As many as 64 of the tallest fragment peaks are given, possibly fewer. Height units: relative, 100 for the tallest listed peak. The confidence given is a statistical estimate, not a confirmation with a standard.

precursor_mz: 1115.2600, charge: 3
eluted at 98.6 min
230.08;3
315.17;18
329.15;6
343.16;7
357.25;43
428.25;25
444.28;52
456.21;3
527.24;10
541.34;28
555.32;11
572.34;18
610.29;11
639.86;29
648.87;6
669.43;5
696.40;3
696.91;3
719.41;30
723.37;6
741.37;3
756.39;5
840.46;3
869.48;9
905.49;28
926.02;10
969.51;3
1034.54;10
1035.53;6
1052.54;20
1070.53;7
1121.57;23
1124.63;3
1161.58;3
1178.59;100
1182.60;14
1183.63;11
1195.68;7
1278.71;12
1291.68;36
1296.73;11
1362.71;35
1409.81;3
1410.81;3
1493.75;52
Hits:
  IISNLKPETQATLVDNIMALGSEWFQSPLK: 99%
Modified residues: none | Molecular formula: C151H243N37O46S | Calculated monoisotopic mass: 3342.7534 Da | Intensity explained: 87% | Backbone bonds with an ion: 19 of 29 | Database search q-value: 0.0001 | Order taken from the database: I1-N4, P7-Q10, V14-N16, P28-K30
What each peak is: 230.08 -> int DN, 315.17 -> int ISN, 329.15 -> int VDN, 343.16 -> int DNI, 357.25 -> y3+, 428.25 -> b4+, 444.28 -> y4+, 456.21 -> int PETQ, 541.34 -> b5+, 555.32 -> y5-NH3+, 572.34 -> y5+, 639.86 -> b12-H2O++, 648.87 -> b12++, 669.43 -> b6+, 696.40 -> b13-H2O++, 696.91 -> b13-H2O++ isotope, 719.41 -> y6+, 869.48 -> b16++, 905.49 -> y7+, 926.02 -> b17++, 1034.54 -> y8+, 1121.57 -> y9+, 1124.63 -> b10+, 1161.58 -> y10-NH3+, 1178.59 -> y10+, 1195.68 -> b11+, 1278.71 -> b12-H2O+, 1291.68 -> y11+, 1296.73 -> b12+, 1362.71 -> y12+, 1409.81 -> b13+, 1410.81 -> b13+ isotope, 1493.75 -> y13+

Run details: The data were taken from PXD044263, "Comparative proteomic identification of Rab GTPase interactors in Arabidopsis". Organism(s): Arabidopsis thaliana. Liquid-grown seedling roots treated with NAA; DTSSP crosslinking, microsome solubilisation in CHAPS, anti-GFP magnetic bead co-IP; short SDS-PAGE, in-gel trypsin digestion; C18 nanoLC 60 min gradient, Q Exactive HF, top-12 HCD. Recorded for this sample: strain: Col-0; material: roots; treatment: naphthyl acetic acid; dose: 5 µM; time: 3 days after treatment (17 days growth); medium: 0.3x Murashige and Skoog, 1% sucrose, liquid; extract: anti-GFP co-immunoprecipitation of crosslinked microsomes. The enzyme used for digestion was trypsin.